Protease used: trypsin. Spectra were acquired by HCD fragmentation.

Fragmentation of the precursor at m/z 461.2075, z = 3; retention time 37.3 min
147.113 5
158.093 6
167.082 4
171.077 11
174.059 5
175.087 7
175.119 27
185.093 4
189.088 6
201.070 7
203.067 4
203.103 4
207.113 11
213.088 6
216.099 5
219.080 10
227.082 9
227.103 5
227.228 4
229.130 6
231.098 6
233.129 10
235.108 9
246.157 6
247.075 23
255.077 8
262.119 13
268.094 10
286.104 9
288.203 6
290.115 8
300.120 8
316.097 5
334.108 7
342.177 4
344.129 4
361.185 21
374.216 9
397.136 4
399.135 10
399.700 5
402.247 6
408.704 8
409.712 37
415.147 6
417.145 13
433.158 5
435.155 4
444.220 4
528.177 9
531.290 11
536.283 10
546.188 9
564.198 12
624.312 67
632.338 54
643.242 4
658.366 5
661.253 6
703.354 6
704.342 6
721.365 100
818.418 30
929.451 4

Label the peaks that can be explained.
158.093 is y_1-NH3; 171.077 is internal ST-H2O; 175.119 is y_1; 189.088 is internal ST; 203.067 is internal DS; 203.103 is internal TE-CO; 213.088 is internal TE-H2O; 216.099 is internal SQ; 219.080 is a_2; 227.103 is internal EP; 229.130 is y_2-NH3; 231.098 is internal TE; 246.157 is y_2; 247.075 is b_2; 316.097 is b_3-H2O; 334.108 is b_3; 361.185 is y_6^2+; 374.216 is y_3; 409.712 is y_7^2+; 417.145 is b_4-H2O; 433.158 is internal DSTE; 435.155 is b_4; 444.220 is y_4-NH3; 546.188 is b_5-H2O; 564.198 is b_5; 624.312 is y_5; 643.242 is b_6-H2O; 661.253 is b_6; 703.354 is y_6-H2O; 704.342 is y_6-NH3; 721.365 is y_6; 818.418 is y_7; 929.451 is y_8-H2O

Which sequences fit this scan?
MDSTEPPYSQAR
Conf.: 99%

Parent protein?
Elongation factor 1-alpha (eef1a, Q92005), residues 155 to 166; the same sequence is also encoded elsewhere (other genes: 1).